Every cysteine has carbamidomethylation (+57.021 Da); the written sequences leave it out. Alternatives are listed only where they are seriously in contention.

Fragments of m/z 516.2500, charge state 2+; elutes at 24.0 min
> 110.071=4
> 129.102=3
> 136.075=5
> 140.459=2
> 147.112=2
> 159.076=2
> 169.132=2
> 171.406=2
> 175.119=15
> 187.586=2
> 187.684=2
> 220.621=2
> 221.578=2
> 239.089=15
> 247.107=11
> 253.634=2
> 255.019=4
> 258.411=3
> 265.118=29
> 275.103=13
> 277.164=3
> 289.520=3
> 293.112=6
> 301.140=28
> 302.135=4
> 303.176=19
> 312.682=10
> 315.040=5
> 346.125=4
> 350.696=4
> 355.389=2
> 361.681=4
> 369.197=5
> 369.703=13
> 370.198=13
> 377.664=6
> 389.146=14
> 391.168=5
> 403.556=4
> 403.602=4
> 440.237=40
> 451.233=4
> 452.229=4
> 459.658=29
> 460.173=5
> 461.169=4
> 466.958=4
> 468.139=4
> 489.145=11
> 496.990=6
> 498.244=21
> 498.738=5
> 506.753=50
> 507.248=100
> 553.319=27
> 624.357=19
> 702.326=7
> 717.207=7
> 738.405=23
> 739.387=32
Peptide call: EYNALHQR as its M+1 isotope - favoured, 80%; EYN(deam)ALHQR - outside chance, 10%
The 1 Da shift has two readings: isotope or deamidation.
Peak assignments for the first candidate:
> 110.071=4 (imm H)
> 129.102=3 (?)
> 136.075=5 (imm Y)
> 140.459=2 (?)
> 147.112=2 (?)
> 159.076=2 (?)
> 169.132=2 (?)
> 171.406=2 (?)
> 175.119=15 (y1)
> 187.586=2 (?)
> 187.684=2 (?)
> 220.621=2 (?)
> 221.578=2 (?)
> 239.089=15 (?)
> 247.107=11 (?)
> 253.634=2 (?)
> 255.019=4 (?)
> 258.411=3 (?)
> 265.118=29 (a2)
> 275.103=13 (b2-H2O)
> 277.164=3 (y4²⁺)
> 289.520=3 (?)
> 293.112=6 (b2)
> 301.140=28 (?)
> 302.135=4 (?)
> 303.176=19 (y2)
> 312.682=10 (y5²⁺)
> 315.040=5 (?)
> 346.125=4 (?)
> 350.696=4 (?)
> 355.389=2 (?)
> 361.681=4 (?)
> 369.197=5 (?)
> 369.703=13 (y6²⁺)
> 370.198=13 (?)
> 377.664=6 (?)
> 389.146=14 (b3-H2O)
> 391.168=5 (?)
> 403.556=4 (?)
> 403.602=4 (?)
> 440.237=40 (y3)
> 451.233=4 (y7²⁺)
> 452.229=4 (?)
> 459.658=29 (?)
> 460.173=5 (?)
> 461.169=4 (b4-NH3)
> 466.958=4 (?)
> 468.139=4 (?)
> 489.145=11 (?)
> 496.990=6 (?)
> 498.244=21 (?)
> 498.738=5 (?)
> 506.753=50 (parent-H2O²⁺)
> 507.248=100 (parent-NH3²⁺)
> 553.319=27 (y4)
> 624.357=19 (y5)
> 702.326=7 (?)
> 717.207=7 (?)
> 738.405=23 (y6)
> 739.387=32 (?)

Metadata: The sample was obtained from Homo sapiens. The enzyme used for digestion was trypsin. The technique used to fragment the peptides was HCD.